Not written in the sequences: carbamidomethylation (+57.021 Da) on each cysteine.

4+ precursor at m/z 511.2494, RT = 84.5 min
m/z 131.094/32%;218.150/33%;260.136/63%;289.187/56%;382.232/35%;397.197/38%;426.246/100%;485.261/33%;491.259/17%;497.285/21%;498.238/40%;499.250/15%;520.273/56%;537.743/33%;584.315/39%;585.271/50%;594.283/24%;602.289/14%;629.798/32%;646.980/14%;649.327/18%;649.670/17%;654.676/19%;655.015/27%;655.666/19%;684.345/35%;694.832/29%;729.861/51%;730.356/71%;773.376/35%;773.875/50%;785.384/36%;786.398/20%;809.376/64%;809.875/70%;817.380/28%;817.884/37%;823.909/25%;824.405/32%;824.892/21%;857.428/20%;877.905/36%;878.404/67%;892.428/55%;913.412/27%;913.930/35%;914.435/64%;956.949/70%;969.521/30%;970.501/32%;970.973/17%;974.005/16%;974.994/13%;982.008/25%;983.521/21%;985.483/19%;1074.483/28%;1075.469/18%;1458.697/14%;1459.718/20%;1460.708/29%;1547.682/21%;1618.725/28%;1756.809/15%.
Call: SLAHASSWGCLATVSTHEK
Confidence: 99%
PTMs: only the fixed ones | Molecular formula: C87H136N26O29S | Mass error: -0.1 ppm | Bonds covered: 17 of 18 | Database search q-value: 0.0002 | Protein match: Protein CREG2 (Creg2, Q8BGC9) | Taxon: Mus musculus | Measured neutral mass: 2040.968 Da | Residues whose order the peaks leave open: S7-W8
Labelled peaks: 426.25 c4; 809.88 z15 2+ M+1; 956.95 c18 2+; 878.40 z16 2+ M+1; 914.44 c9; 809.38 z15 2+; 260.14 z2; 289.19 c3; 892.43 c17 2+; 729.86 c14 2+; 585.27 z5; 773.88 c15 2+ M+1; 498.24 z4; 584.32 c6; 397.20 z3; 785.38 z7; 877.91 z16 2+; 773.38 c15 2+; 684.35 z6; 537.74 c10 2+; 218.15 c2; 485.26 z9 2+; 824.41 c16 2+ M+1; 629.80 c12 2+; 131.09 z1; 969.52 z9; 1074.48 c10; 913.41 z17 2+; 823.91 c16 2+; 594.28 c11 2+; 497.29 c5; 857.43 c8; 786.40 z7+H; 499.25 z4+H; 646.98 z18 3+; 1458.70 c14

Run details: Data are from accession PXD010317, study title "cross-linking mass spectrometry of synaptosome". Species sampled: Mus musculus. The sample: run type: fraction series; strain: C57BL/6; material: hippocampus; extract: synaptosome fraction; treatment: DSSO cross-linking; fraction: SCX fraction 19. The proteins underwent trypsin digestion. Spectra from LTQ Orbitrap Elite, fragmentation method ETD.